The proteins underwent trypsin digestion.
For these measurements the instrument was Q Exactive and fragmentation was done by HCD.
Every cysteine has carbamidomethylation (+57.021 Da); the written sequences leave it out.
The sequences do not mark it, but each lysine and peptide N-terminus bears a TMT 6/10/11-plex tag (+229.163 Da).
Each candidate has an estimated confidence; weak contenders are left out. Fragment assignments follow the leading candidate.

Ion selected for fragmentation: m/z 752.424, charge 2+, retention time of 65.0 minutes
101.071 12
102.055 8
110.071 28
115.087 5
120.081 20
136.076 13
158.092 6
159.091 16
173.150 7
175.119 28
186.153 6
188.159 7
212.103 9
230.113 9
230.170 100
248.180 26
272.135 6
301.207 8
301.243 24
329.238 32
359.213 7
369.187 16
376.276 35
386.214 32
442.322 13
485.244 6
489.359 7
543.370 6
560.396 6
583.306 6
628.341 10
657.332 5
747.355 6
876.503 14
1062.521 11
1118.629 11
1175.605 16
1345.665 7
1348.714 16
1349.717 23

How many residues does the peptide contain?
11 residues.

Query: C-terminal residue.
The residue is arginine (R).

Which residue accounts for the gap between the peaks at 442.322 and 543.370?
The residue mass of threonine (T) is 101.048, which matches the gap of 101.048.

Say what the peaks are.
102.055 imm E, 120.081 imm F, 158.092 y_1-NH3, 175.119 y_1, 230.170 whole tag, 272.135 y_2-NH3, 301.243 a_1, 329.238 b_1, 369.187 y_3-NH3, 386.214 y_3, 442.322 b_2, 543.370 b_3, 628.341 y_5, 876.503 b_6, 1062.521 y_9, 1118.629 b_8, 1175.605 y_10

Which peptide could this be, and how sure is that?
* VITGFELEPNR | 0.99

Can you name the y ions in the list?
y1, y3, y5, y9 and y10.

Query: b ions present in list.
b1, b2, b3, b6 and b8.